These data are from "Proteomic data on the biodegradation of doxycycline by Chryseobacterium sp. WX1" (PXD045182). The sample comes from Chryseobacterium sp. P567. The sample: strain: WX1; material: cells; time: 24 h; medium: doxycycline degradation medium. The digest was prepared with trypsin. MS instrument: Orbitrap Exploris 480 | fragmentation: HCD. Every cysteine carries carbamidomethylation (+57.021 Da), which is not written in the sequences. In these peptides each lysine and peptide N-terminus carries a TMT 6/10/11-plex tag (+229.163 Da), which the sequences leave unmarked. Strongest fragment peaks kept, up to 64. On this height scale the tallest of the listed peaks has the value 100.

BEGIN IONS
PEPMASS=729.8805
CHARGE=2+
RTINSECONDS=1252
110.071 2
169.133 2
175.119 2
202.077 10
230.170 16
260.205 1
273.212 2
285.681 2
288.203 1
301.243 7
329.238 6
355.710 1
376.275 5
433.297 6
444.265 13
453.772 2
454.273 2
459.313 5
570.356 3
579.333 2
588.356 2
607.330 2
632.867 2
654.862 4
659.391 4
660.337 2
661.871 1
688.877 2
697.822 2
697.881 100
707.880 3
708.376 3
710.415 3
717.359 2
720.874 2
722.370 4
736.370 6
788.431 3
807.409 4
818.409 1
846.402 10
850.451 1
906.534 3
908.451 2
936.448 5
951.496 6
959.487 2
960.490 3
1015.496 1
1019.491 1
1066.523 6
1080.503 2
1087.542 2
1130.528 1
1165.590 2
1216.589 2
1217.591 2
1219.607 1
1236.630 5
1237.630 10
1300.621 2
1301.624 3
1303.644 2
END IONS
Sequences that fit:
#1 VDYEAEM(+15.99)K, probability 99%
Monoisotopic mass: 1457.7478 Da
Matched intensity: 64%
Backbone bonds with an ion: 7 of 7
Explained peaks: 697.88 [p-CH4SO++]; 230.17 [cleaved tag]; 444.27 [b2]; 301.24 [a1]; 736.37 [b4]; 329.24 [b1]; 951.50 [y6-CH4SO]; 1066.52 [y7-CH4SO]; 936.45 [b6]; 376.28 [y1]; 459.31 [y2-CH4SO]; 659.39 [y4-CH4SO]; 807.41 [b5]; 708.38 [a4]; 788.43 [y5-CH4SO]; 908.45 [a6]; 579.33 [a3]; 720.87 [p-H2O++]; 607.33 [b3]; 588.36 [y3-CH4SO]; 1019.49 [b7-CH4SO]; 1015.50 [y6]; 1130.53 [y7]
Probable second peptide in the scan: VDSEGEIQEPVGM(+15.99)HGK, 3+, precursor 729.38. Ions: 433.30 [y2]; 570.36 [y3]; 660.34 [b4]; 717.36 [b5]; 846.40 [b6]; 959.49 [b7]; 1087.54 [b8]; 1216.59 [b9]